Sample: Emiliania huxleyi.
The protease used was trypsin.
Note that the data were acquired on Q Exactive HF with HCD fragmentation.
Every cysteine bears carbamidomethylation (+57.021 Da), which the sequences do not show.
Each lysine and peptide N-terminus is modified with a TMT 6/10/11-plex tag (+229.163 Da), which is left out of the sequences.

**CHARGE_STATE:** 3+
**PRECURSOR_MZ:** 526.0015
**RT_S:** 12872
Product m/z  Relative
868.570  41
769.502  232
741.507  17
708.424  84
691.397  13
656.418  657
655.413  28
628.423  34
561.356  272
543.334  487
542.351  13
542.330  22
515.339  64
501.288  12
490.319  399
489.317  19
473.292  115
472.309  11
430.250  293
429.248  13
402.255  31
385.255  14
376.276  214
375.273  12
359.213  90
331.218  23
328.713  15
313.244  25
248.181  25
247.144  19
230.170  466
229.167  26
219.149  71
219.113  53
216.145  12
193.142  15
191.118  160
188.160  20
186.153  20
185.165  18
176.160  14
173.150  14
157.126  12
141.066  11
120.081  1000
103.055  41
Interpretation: EAILLVFANK, 70% / EALLLVFANK, 25%
The sequence fits with Ile and with Leu.
Neutral mass: 1574.983 Da
Peak labels (first sequence): 120.081 [imm. F], 191.118 [internal FA-CO], 219.113 [internal FA], 219.149 [internal VF-CO], 230.170 [intact tag], 247.144 [internal VF], 331.218 [a1], 359.213 [b1], 376.276 [y1], 402.255 [a2], 430.250 [b2], 472.309 [y2-H2O], 473.292 [y2-NH3], 490.319 [y2], 515.339 [a3], 543.334 [b3], 561.356 [y3], 628.423 [a4], 656.418 [b4], 691.397 [y4-NH3], 708.424 [y4], 741.507 [a5], 769.502 [b5], 868.570 [b6]